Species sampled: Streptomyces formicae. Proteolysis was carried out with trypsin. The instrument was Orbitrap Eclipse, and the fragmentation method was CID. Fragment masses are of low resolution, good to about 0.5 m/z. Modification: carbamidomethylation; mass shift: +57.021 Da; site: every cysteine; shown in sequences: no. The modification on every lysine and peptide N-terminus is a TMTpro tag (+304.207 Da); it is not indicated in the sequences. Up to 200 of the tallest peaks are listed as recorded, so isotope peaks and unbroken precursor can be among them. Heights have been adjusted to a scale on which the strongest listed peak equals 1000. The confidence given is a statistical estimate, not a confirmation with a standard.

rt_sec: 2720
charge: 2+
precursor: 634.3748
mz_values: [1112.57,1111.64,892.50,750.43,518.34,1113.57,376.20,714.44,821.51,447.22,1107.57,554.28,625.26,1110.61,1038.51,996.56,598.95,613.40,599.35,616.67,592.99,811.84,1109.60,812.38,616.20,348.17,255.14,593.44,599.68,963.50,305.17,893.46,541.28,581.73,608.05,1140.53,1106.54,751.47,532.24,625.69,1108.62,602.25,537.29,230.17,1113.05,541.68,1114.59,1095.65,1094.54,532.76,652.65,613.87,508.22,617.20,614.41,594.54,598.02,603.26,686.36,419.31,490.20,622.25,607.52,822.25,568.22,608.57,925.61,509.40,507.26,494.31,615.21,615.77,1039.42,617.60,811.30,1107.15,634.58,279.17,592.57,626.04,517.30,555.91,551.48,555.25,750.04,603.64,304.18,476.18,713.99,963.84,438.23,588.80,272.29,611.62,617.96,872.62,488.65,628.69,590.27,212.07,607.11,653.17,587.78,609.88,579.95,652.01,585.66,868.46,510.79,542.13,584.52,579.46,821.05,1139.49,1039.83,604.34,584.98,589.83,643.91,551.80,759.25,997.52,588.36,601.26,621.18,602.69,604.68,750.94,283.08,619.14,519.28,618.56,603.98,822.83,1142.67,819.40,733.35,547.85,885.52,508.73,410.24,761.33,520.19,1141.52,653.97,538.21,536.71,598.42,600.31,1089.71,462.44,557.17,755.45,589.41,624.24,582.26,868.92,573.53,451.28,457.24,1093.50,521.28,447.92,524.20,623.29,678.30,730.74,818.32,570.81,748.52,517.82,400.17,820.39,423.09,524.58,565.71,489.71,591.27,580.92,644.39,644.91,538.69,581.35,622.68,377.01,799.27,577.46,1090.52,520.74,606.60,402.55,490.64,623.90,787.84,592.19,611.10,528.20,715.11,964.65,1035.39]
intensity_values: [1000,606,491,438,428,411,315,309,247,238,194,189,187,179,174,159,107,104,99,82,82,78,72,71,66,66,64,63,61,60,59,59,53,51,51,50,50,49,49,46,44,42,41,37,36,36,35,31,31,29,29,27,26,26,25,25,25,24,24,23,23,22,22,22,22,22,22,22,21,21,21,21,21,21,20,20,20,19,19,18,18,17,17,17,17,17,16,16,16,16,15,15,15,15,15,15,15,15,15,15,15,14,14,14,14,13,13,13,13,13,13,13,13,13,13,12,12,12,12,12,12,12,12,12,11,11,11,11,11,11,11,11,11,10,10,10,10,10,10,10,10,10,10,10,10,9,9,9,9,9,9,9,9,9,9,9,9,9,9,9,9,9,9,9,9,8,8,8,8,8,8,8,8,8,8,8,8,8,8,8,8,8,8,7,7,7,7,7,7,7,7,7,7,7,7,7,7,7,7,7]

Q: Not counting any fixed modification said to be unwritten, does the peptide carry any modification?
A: No, nothing to report.

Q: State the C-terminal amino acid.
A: Arginine, i.e. R.

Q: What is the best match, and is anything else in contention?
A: AAAPVPGGAPR (0.99)

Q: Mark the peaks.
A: y2-NH3+ = 255.14, a1+ = 348.17, b1+ = 376.20, b1+ iso1 = 377.01, a2+ = 419.31, b2+ = 447.22, b3+ = 518.34, b3+ iso1 = 519.28, y6-NH3+ = 537.29, y6-NH3+ iso1 = 538.21, y6+ = 554.28, y6+ iso1 = 555.25, parent-H2O++ = 625.26, b5+ = 714.44, y8+ = 750.43, y9+ = 821.51, y10+ = 892.50, y10+ iso1 = 893.46, b8+ = 925.61, b9+ = 996.56, b9+ iso1 = 997.52

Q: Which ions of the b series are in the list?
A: b1, b2, b3, b5, b8 and b9.

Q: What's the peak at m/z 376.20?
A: At m/z 376.20: b1+, corresponding to the first residue (A), charge 1+.